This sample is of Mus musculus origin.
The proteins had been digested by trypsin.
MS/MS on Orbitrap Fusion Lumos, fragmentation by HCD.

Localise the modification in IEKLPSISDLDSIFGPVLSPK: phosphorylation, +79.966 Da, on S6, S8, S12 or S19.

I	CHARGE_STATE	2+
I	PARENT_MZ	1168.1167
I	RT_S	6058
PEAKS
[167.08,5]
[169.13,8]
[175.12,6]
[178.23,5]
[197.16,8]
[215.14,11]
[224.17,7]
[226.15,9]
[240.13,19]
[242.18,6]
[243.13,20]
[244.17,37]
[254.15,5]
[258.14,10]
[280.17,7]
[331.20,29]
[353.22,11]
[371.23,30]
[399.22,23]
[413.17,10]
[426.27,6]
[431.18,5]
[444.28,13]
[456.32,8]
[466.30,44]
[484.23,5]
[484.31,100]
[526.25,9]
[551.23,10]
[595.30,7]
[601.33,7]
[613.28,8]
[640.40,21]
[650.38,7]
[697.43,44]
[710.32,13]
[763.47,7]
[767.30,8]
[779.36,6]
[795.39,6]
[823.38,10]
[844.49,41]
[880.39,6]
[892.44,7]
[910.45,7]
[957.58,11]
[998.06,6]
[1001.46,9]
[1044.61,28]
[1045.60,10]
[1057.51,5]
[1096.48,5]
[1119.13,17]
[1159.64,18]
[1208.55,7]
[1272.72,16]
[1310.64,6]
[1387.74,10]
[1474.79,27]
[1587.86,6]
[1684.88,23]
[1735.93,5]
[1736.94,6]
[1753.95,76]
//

The modified residue is S6: IEKLPS[+79.9663]ISDLDSIFGPVLSPK. The observation of y_14 at 1474.79 and y_15 at 1587.86 is consistent with S6 and inconsistent with S8. y_10 at 1044.61, y_11 at 1159.64 and y_14 at 1474.79: consistent with S6, not with S12. For y_3 at 331.20, y_7 at 697.43 and y_8 at 844.49, S6 gives a match and placement on S19 gives none.

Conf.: confident
Ion assignments: 215.14: a_2, 226.15: y_2-H2O, 240.13: internal-EK-H2O, 242.18: internal-KL, 243.13: b_2, 244.17: y_2, 254.15: internal-GPV, 258.14: internal-EK, 331.20: y_3, 353.22: b_3-H2O, 371.23: b_3, 426.27: y_4-H2O, 431.18: internal-SDLD, 444.28: y_4, 456.32: a_4, 466.30: b_4-H2O, 484.31: b_4, 640.40: y_6, 650.38: b_6-H3PO4, 697.43: y_7, 763.47: b_7-H3PO4, 844.49: y_8, 957.58: y_9, 998.06: y_19-H3PO4^2+, 1044.61: y_10, 1119.13: p-H3PO4^2+, 1159.64: y_11, 1272.72: y_12, 1387.74: y_13, 1474.79: y_14, 1587.86: y_15, 1753.95: y_17-H3PO4